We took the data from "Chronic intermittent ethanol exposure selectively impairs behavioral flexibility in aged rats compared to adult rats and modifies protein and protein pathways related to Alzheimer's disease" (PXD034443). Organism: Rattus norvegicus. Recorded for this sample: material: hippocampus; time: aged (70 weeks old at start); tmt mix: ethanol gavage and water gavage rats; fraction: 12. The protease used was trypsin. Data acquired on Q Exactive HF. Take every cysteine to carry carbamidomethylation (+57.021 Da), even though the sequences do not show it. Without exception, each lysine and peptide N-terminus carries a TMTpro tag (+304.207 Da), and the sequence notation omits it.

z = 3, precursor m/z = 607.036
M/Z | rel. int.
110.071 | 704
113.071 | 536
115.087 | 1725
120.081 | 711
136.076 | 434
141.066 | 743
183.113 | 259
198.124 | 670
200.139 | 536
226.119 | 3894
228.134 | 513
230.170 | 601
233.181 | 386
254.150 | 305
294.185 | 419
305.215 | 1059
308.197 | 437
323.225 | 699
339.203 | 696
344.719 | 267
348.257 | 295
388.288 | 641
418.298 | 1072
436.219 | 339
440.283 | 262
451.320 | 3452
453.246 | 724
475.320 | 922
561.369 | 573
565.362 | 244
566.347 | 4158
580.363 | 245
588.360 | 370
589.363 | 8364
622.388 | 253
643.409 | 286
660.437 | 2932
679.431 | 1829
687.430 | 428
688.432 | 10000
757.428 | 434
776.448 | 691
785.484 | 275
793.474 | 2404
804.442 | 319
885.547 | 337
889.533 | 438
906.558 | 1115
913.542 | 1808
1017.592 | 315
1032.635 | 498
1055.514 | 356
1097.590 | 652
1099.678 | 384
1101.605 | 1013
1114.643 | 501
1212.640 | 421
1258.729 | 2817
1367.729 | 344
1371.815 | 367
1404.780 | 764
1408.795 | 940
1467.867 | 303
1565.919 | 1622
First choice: LGNVPQLNLDK (confident)
Formula: C69[13C]14H141N17[15N]4O23
Cleavages seen: 10 of 10
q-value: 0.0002
From protein: Poly(ADP-ribose) glycohydrolase (Parg, Q9QYM2)
Residues: 124-134
Taxon: Rattus norvegicus
Order not fixed by the main ion series: none
What each peak is: 688.432 [b4]; 589.363 [b3]; 566.347 [y2]; 226.119 [int. PQ]; 451.320 [y1]; 660.437 [a4]; 793.474 [y4]; 679.431 [y3]; 913.542 [b6]; 906.558 [y5]; 418.298 [b1]; 305.215 [intact tag]; 475.320 [b2]; 453.246 [int. PQLN]; 339.203 [int. PQL]; 776.448 [y4-NH3]; 198.124 [int. PQ-CO]; 561.369 [a3]; 200.139 [int. LN-CO]; 228.134 [int. LN]; 1114.643 [y7-NH3]; 889.533 [y5-NH3]; 885.547 [a6]; 1017.592 [y6-NH3]; 785.484 [b5]